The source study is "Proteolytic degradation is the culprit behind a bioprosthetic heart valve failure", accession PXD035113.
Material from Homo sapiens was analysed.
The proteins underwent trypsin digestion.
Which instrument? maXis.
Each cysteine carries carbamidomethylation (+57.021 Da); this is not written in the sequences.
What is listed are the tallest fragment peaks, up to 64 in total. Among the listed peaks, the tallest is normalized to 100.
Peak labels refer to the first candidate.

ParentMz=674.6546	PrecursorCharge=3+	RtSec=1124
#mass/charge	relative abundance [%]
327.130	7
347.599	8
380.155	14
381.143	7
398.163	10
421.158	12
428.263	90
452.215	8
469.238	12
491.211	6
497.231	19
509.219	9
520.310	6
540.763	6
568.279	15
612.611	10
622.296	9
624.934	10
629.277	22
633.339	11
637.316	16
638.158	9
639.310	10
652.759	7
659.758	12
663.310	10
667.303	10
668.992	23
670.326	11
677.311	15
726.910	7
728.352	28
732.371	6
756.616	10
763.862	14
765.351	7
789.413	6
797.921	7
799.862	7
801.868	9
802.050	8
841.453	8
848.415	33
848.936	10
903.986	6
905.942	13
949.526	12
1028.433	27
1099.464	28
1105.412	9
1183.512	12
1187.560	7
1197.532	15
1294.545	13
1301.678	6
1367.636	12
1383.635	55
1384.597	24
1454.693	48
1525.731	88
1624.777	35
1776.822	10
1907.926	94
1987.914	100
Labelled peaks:
- 428.263: y4
- 1383.635: y11
- 1454.693: y12
- 1525.731: y13
- 1624.777: y14
- 848.415: y15++
- 905.942: y16++
- 1907.926: y17
- 327.130: b3
- 398.163: b4
- 497.231: b5
- 568.279: b6
- 639.310: b7
- 380.155: b4-H2O
- 381.143: b4-NH3
- 469.238: a5
- 668.992: p-NH3+++
Ranking:
1. NPDAVAAPYCYTRDPGVR, 90%
Molecular formula: C87H132N26O28S
Precursor mass error: -0.3 ppm
Share of listed intensity explained: 48%
Backbone bonds with an ion: 8 of 17
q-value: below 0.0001
Source protein: Apolipoprotein(a) (LPA, P08519)
Taxon: Homo sapiens
Measured neutral mass: 2020.942 Da
Order taken from the database: P8-D14, P15-R18